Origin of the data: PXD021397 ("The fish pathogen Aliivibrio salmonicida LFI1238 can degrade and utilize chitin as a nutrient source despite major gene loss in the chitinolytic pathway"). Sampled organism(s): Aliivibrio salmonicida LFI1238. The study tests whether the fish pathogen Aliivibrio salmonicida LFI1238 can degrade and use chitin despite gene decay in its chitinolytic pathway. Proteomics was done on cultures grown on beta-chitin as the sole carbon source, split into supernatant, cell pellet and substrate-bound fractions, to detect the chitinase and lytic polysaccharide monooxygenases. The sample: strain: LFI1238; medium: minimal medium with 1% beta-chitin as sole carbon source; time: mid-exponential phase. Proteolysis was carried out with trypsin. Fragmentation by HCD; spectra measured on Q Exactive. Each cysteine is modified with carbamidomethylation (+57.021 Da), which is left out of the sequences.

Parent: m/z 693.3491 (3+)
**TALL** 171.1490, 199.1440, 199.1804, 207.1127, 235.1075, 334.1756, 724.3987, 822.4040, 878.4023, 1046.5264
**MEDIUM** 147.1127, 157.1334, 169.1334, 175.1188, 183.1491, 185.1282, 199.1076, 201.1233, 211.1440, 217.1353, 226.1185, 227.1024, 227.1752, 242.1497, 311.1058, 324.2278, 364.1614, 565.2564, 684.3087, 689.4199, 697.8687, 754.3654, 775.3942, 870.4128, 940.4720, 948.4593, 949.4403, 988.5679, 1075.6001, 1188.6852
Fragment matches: 147.1127 y1; 199.1804 a2; 227.1752 b2; 364.1614 PEH internal; 684.3087 b5; 697.8687 y12++; 724.3987 y6; 940.4720 y8
What it could be: {"LIYM(ox)M(ox)PPFISEPEHITK": "90%"}
Modified residues: oxidation on M4 and oxidation on M5; Calculated mass: 2077.0264 Da; Error: -0.5 ppm; Protein match: Adenosylmethionine-8-amino-7-oxononanoate aminotransferase (bioA, B6ESC8); Location: 397-413; Species: Aliivibrio salmonicida; Neutral mass: 2077.025 Da; Order not shown by the fragments: Y3-M5, P6-I9, S10-E11, P12-T16
Likely co-fragmented peptide: VVLSGEIATAVTVK/2 at m/z 693.91, with 199.1440 b2; 689.4199 y7; 988.5679 y10; 1075.6001 y11; 1188.6852 y12